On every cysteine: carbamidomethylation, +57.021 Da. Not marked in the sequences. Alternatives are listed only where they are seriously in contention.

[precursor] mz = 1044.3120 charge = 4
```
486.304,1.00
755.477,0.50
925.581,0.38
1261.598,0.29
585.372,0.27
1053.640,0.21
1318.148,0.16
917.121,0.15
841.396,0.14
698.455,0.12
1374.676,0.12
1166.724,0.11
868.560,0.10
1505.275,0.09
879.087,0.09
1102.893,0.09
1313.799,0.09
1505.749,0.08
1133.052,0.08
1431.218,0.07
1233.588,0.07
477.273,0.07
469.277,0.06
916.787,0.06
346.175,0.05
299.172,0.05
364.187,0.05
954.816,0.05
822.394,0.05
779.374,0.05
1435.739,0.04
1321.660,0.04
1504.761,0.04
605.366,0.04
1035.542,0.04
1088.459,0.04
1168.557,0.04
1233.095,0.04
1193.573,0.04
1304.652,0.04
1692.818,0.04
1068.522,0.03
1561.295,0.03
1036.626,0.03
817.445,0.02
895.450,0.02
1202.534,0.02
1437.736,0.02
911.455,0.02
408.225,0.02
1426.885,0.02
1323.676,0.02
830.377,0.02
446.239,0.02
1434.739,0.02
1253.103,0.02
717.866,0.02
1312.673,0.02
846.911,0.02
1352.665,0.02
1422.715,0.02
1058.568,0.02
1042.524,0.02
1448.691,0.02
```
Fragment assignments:
- 299.172: internal-IQG
- 346.175: b3-H2O
- 364.187: b3
- 446.239: internal-FIQG
- 469.277: y4-NH3
- 477.273: b4
- 486.304: y4
- 585.372: y5
- 605.366: b5
- 698.455: y6
- 717.866: b13++
- 755.477: y7
- 779.374: b21+++
- 817.445: b7
- 822.394: b22+++
- 841.396: b23+++
- 846.911: b15++
- 868.560: y8
- 879.087: b24+++
- 916.787: b25+++
- 917.121: b25+++ iso1
- 925.581: y9
- 1036.626: y10-NH3
- 1053.640: y10
- 1102.893: b30+++
- 1133.052: b20++
- 1166.724: y11
- 1168.557: b21++
- 1233.095: b22++
- 1233.588: b22++ iso1
- 1261.598: b23++
- 1313.799: y12
- 1318.148: b24++
- 1321.660: b12
- 1374.676: b25++
- 1422.715: b26-NH3++
- 1426.885: y13
- 1431.218: b26++
- 1434.739: b13
- 1504.761: b27++
- 1505.275: b27++ iso1
- 1561.295: b28++
- 1692.818: b15
Rank 1: YSILKPDCGTSVLEEKPDTMAEGLLLFIQGLGLVPTLR (prob. 99%)
Modified residues: only the fixed ones
Elemental formula: C188H309N45O57S2
Calculated mass: 4173.2105 Da
Precursor error: +2.0 ppm
Matched intensity: 89%
Cleavages seen: 22 of 37
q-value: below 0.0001
Source protein: Protein NDRG3 (NEMVEDRAFT_v1g247562, A7SUY2)
Species: Nematostella vectensis

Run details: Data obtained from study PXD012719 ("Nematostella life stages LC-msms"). The sample was obtained from Nematostella vectensis. The protease here was trypsin. Which instrument and fragmentation? Q Exactive and HCD.